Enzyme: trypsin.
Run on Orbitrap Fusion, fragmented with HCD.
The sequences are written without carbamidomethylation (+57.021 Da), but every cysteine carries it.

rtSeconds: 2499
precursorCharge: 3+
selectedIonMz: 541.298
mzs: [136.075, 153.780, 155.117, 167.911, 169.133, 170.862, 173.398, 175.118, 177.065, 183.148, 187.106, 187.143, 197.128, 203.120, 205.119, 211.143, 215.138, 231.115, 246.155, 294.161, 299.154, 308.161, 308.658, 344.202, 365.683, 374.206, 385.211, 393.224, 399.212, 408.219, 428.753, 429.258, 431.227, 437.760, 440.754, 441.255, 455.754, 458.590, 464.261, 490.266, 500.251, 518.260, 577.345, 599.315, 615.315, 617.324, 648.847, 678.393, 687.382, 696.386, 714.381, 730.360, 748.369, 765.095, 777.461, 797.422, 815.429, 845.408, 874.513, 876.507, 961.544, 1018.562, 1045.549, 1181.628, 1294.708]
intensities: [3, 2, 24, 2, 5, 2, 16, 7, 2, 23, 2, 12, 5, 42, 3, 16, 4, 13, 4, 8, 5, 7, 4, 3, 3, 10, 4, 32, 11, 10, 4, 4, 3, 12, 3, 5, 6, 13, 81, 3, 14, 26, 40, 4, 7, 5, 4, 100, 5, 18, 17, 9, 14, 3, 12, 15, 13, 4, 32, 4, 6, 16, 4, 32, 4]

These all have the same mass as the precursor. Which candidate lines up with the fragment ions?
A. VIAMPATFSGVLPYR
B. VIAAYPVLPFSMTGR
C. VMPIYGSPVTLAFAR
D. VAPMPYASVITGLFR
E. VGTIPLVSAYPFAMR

C fits best. How many b and y ions does each candidate match? 1 for A, 1 for B, 17 for C, 3 for D and 1 for E.

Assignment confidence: high
Identified fragments: imm Y (136.075), internal-PV-CO (169.133), y1 (175.118), internal-PI-CO (183.148), internal-TL-CO (187.143), internal-PV (197.128), a2 (203.120), internal-PI (211.143), internal-TL (215.138), b2 (231.115), y2 (246.155), internal-PIY (374.206), y3 (393.224), y8-H2O++ (428.753), y8-H2O++ isotope (429.258), internal-PIYG (431.227), y8++ (437.760), b4 (441.255), y4 (464.261), internal-PIYGS (518.260), y5 (577.345), internal-PIYGSP (615.315), y6 (678.393), y13-H2O++ (687.382), y13++ (696.386), b7-H2O (730.360), b7 (748.369), y7 (777.461), y8 (874.513), y9 (961.544), y10 (1018.562), y11 (1181.628), y12 (1294.708)